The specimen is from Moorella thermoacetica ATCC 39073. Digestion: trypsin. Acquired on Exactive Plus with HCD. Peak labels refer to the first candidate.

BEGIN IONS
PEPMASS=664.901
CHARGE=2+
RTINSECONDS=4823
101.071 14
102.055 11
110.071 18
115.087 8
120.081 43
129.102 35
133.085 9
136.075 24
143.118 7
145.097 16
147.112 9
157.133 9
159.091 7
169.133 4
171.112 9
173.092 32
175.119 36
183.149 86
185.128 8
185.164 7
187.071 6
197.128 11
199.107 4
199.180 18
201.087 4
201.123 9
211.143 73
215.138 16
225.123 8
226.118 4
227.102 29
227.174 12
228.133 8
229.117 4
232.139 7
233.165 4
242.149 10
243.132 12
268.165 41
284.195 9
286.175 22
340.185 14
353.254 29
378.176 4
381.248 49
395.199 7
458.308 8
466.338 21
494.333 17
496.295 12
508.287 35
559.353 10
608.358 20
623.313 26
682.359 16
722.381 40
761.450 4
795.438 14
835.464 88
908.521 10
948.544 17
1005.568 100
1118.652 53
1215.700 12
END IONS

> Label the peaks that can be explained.
  175.119 y1 +R
  232.139 y2 +G
  395.199 y3 +Y
  508.287 y4 +I
  623.313 y5 +D
  722.381 y6 +V
  835.464 y7 +L
  948.544 y8 +I
  1005.568 y9 +G
  1118.652 y10 +L
  1215.700 y11 +P
  608.358 y11²⁺
  211.143 b2 +LP
  381.248 b4 +LG
  494.333 b5 +I
  378.176 y3-NH3
  183.149 a2
  353.254 a4
  466.338 a5
  143.118 int LG-CO
  171.112 int LG
  199.180 int IL-CO
  201.123 int DI-CO
  227.174 int IL
  229.117 int DI
  268.165 int PLG
  284.195 int LGI
  136.075 Imm-Y

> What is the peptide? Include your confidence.
LPLGILVDIYGR - confident, 99%

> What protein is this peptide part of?
Carbon monoxide dehydrogenase/acetyl-CoA synthase subunit alpha (P27988), residues 382 to 393; number of other genes with the same peptide: 1.

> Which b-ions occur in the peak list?
b2, b4 and b5.

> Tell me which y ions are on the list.
y1, y2, y3, y4, y5, y6, y7, y8, y9, y10 and y11.